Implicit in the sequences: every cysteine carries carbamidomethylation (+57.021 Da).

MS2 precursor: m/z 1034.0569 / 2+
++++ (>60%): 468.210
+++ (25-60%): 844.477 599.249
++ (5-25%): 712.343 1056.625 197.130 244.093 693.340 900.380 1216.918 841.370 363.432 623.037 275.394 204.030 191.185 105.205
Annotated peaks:
m/z 844.477: y7+
m/z 1056.625: y9+ +VL
m/z 468.210: b4+
m/z 599.249: b5+ +M
m/z 712.343: b6+ +I
m/z 841.370: b7+ +E
m/z 197.130: a2+
m/z 244.093: internal-NE
Best match: [Gln->pyro-Glu]-QINEMIEAVVLPITEKEK - probable, 90%
Theoretical neutral mass: 2066.0969 Da
Mass error: +1.1 ppm
Intensity explained: 75%
Neutral mass: 2066.099 Da
Residues the ladder does not order: Q1-E4, A8-V9, V10-L11, P12-K18

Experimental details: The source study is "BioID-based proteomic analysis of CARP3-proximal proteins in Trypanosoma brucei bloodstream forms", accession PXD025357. Source species: Trypanosoma brucei. The sample: material: cells; time: bloodstream form. Proteolysis was carried out with trypsin. Mass spectrometer used: Q Exactive. Processing: isotope clusters collapsed and converted to charge 1; other peaks left as measured.